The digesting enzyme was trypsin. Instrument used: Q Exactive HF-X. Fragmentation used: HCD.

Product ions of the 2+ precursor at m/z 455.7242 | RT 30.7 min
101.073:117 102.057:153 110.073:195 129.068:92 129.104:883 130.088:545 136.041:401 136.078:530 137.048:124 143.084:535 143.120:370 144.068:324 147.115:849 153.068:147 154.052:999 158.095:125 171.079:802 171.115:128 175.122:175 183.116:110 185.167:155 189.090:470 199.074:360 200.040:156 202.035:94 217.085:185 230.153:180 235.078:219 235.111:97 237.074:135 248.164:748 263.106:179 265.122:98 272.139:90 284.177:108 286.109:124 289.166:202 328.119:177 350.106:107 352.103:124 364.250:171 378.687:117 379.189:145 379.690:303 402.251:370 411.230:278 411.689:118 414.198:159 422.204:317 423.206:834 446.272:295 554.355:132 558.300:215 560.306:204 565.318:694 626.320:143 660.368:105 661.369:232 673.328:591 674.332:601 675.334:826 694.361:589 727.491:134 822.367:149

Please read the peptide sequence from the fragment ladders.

Neutral mass 909.434 Da (precursor m/z 455.7242, 2+).

y ladder, read from the C-terminal end, beginning with water plus a proton (19.018):
y1 175.122: +156.104 = R
y2 289.166: +114.044 = N
y3 402.251: +113.085 = L/I
y4 565.318: +163.067 = Y
y5 694.361: +129.043 = E
From the end of the y ladder to the whole peptide (MH+): 216.08 = possibly D + T, or E + S (order not shown)

Partial sequence: <gap 216.08>EYLNR. Leu and Ile weigh the same, so both are written L.

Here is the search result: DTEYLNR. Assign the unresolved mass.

DT weighs 216.075, for the gap of 216.08.
Total: 909.419 Da calculated, 909.434 Da from the precursor.

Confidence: secure, 98%
Ion assignments: y1 at 175.12; y2 at 289.17; y3 at 402.25; y4 at 565.32; y5 at 694.36; b2 at 217.09; y1-NH3 at 158.10; y2-NH3 at 272.14; b2-H2O at 199.07; b3-H2O at 328.12; a2 at 189.09; imm. E at 102.06; imm. Y at 136.08